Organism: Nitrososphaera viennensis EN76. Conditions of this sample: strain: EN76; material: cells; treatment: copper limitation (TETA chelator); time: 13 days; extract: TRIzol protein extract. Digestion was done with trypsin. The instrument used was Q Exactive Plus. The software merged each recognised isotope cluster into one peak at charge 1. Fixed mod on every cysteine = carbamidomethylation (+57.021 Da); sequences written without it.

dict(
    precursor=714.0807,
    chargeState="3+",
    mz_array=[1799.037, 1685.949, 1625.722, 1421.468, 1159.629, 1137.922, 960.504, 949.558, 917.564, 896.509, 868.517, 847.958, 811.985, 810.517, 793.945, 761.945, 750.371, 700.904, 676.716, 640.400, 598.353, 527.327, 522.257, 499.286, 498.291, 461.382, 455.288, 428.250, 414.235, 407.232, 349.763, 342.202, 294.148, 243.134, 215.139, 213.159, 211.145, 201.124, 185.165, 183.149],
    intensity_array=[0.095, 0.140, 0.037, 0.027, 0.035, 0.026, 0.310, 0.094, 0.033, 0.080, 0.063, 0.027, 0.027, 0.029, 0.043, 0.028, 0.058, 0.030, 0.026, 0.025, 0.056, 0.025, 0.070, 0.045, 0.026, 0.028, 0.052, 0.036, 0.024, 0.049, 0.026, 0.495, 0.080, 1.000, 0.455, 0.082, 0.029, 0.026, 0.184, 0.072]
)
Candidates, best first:
* IEVLVADKLAKPIIDDIM[Oxidation]K (prob. 0.99)
Mods: oxidation on M18; Monoisotopic mass: 2139.2225 Da; Matched intensity: 87%; Bonds covered: 11 of 18; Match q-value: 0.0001; Source protein: Nitrogen regulatory protein P-II (NVIE_014570, A0A060HJJ5); Position in protein: 63-81; Observed mass: 2139.220 Da; Stretches of unproven order: I1-E2, A6-K8, A10-K11, P12-I13, I14-D15, M18-K19
Peak labels: 183.149 = int PI-CO, 185.165 = int VL-CO, 211.145 = int PI, 213.159 = int VL, 215.139 = a2, 243.134 = b2, 294.148 = y2, 342.202 = b3, 407.232 = y3, 414.235 = int VADK, 428.250 = int ADKL, 455.288 = b4, 522.257 = y4, 750.371 = y6, 761.945 = y14-CH4SO 2+, 793.945 = y14 2+, 868.517 = b8, 896.509 = y8-CH4SO, 949.558 = y17 2+, 960.504 = y8, 1159.629 = y10, 1685.949 = y15, 1799.037 = y16